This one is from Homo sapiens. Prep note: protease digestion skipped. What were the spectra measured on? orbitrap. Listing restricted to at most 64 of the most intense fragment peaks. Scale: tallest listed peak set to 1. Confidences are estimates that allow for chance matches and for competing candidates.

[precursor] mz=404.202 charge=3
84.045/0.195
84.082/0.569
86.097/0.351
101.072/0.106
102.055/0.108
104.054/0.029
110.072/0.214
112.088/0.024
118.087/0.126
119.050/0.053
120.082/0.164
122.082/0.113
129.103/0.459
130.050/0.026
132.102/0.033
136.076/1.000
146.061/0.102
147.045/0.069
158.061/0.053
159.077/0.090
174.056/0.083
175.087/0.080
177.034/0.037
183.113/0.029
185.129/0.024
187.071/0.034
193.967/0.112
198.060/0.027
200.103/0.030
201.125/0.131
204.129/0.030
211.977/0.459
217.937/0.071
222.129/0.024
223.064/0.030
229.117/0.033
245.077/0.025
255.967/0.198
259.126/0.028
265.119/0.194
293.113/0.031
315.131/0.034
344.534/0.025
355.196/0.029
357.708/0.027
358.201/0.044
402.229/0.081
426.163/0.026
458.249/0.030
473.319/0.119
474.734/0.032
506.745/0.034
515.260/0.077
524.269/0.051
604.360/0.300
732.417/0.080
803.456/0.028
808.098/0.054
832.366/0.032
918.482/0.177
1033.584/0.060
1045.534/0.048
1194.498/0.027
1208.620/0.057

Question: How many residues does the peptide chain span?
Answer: Number of residues: 10.

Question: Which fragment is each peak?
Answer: 84.05 [immonium E-H2O], 84.08 [immonium K-NH3], 101.07 [immonium Q], 102.06 [immonium E], 104.05 [immonium M], 112.09 [immonium R-NH3], 118.09 [y1], 136.08 [immonium Y], 265.12 [a2], 293.11 [b2], 315.13 [internal DAQ], 358.20 [y6-NH3²⁺], 402.23 [y7²⁺], 473.32 [y4], 515.26 [y9-H2O²⁺], 524.27 [y9²⁺], 604.36 [y5], 732.42 [y6], 803.46 [y7], 918.48 [y8]

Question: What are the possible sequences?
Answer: YEDAQMARKV
Reliability: 99%
Alternative assignments: none in contention

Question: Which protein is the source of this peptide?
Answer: Rap guanine nucleotide exchange factor 2 (RAPGEF2, Q9Y4G8), residues 968 to 977; the same sequence is also encoded elsewhere (other genes: 1).